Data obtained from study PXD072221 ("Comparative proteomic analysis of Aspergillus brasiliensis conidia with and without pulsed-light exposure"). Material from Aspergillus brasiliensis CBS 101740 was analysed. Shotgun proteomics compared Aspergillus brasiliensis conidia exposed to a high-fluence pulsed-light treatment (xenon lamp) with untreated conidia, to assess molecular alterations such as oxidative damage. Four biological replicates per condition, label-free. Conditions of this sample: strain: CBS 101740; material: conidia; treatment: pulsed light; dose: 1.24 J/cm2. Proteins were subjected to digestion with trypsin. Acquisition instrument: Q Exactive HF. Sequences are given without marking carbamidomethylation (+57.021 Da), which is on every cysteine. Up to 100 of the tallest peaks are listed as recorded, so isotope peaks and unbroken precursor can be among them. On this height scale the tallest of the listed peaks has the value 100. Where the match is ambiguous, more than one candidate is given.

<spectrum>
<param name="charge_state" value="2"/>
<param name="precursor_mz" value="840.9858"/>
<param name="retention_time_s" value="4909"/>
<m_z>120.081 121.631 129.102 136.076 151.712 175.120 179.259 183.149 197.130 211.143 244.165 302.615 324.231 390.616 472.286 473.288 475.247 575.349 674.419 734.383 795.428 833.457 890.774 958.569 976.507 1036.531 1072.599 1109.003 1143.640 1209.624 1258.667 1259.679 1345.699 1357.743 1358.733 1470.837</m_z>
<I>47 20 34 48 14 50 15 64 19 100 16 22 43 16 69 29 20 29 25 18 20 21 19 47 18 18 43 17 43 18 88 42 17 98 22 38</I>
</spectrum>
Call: LPIVDANGNLVSLLSR, probability 99%
Modifications: none
Calculated monoisotopic mass: 1679.9570 Da
Precursor mass error: +0.0 ppm
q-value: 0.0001
Order not fixed by the main ion series: L1-P2, G8-L10, S12-S15
Fragment assignments: 175.120 [y(1) +R], 575.349 [y(5)], 674.419 [y(6) +V], 958.569 [y(9) +GNL], 1072.599 [y(10) +N], 1143.640 [y(11) +A], 1258.667 [y(12) +D], 1357.743 [y(13) +V], 1470.837 [y(14) +I], 211.143 [b(2) +LP], 324.231 [b(3) +I], 183.149 [a(2)], 1259.679 [y(12) iso1]